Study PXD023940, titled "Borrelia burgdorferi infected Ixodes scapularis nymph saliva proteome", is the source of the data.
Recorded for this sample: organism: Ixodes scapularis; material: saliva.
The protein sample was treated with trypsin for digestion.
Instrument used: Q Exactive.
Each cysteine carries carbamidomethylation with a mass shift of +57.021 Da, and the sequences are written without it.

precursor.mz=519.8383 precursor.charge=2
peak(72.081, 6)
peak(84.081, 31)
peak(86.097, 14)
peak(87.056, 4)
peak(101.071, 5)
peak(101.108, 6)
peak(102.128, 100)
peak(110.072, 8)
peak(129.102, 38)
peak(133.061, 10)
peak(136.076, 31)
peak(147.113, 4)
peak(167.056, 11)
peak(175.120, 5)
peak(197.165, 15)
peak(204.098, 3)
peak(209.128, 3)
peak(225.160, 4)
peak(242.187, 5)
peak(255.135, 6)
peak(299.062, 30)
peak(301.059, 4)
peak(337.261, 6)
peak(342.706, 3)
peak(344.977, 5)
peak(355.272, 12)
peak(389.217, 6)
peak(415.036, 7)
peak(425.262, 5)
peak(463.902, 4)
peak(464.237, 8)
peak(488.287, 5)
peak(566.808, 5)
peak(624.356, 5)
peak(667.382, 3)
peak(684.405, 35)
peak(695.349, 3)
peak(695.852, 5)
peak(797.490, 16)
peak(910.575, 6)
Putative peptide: KLLPVVNQK - 99%
Modifications: none
Formula: C48H87N13O12
Theoretical neutral mass: 1037.6597 Da
Mass error: +2.2 ppm
Explained intensity: 43%
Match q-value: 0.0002
Protein match: Putative alpha-macroglobulin (A0A4D5RM39)
Residues: 160-168
Taxon: Ixodes scapularis
Observed mass: 1037.662 Da
Stretches of unproven order: P4-V5, N7-Q8
Identified fragments:
immonium V	72.081
immonium K-NH3	84.081
immonium L/I	86.097
immonium N	87.056
immonium Q	101.071
a1	101.108
y1-H2O	129.102
y1	147.113
b2-NH3	225.160
b2	242.187
b3-H2O	337.261
y6 2+	342.706
b3	355.272
y3	389.217
y4	488.287
y6-NH3	667.382
y6	684.405
y7	797.490
y8	910.575